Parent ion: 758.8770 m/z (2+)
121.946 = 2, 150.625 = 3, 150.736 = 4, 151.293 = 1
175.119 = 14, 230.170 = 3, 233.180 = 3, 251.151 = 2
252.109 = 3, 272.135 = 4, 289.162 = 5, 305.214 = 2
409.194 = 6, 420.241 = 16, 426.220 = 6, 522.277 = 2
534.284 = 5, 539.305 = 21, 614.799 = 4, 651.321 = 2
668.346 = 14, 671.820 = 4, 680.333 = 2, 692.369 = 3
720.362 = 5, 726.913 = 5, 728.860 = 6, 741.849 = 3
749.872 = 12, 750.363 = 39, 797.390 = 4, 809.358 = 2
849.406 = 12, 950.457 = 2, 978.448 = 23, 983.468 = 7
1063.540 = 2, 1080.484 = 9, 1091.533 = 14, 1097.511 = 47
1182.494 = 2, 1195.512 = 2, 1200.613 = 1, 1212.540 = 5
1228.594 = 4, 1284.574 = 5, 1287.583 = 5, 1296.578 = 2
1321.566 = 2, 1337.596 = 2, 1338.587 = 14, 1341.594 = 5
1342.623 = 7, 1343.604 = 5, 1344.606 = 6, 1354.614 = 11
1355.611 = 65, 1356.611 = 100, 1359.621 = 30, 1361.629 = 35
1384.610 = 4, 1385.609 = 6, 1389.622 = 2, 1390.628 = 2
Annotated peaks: 175.119 = y1 | 251.151 = LH internal | 252.109 = HN internal | 272.135 = y2-NH3 | 289.162 = y2 | 305.214 = tag ion | 409.194 = y3-NH3 | 420.241 = b1 | 426.220 = y3 | 522.277 = y4-NH3 | 534.284 = b2 | 539.305 = y4 | 614.799 = b7^2 | 651.321 = y5-NH3 | 668.346 = y5 | 671.820 = b8^2 | 692.369 = a3 | 720.362 = b3 | 749.872 = p-H2O^2 | 750.363 = p-NH3^2 | 797.390 = y6 | 849.406 = b4 | 950.457 = a5 | 978.448 = b5 | 983.468 = y7 | 1063.540 = a6 | 1080.484 = y8-NH3 | 1091.533 = b6 | 1097.511 = y8 | 1228.594 = b7 | 1342.623 = b8
Call: (tmtpro)-DNWEELHNR (prob. 0.99)
Formula: C59[13C]7H98N18[15N]2O21 | Calculated mass: 1515.7391 Da | Precursor error: +0.2 ppm | Intensity explained: 46% | Cleavages seen: 8 of 8 | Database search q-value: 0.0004 | Source protein: Puromycin-sensitive aminopeptidase (Npepps, Q11011) | Measured neutral mass: 1515.739 Da

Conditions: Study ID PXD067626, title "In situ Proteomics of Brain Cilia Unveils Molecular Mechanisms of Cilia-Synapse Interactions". organism=Mus musculus. Streptavidin bead enrichment of biotinylated proteins, on-bead trypsin digestion, TMTpro labelling, pooling, high-pH reversed-phase fractionation (6 or 12 fractions); nanoLC on Accucore C18 with FAIMS on Orbitrap Exploris 480 or Ascend, HCD MS2. Experimental condition: extract: streptavidin-enriched biotinylated proteins; fraction: fraction 2. Digestion: trypsin. Fragmentation: HCD.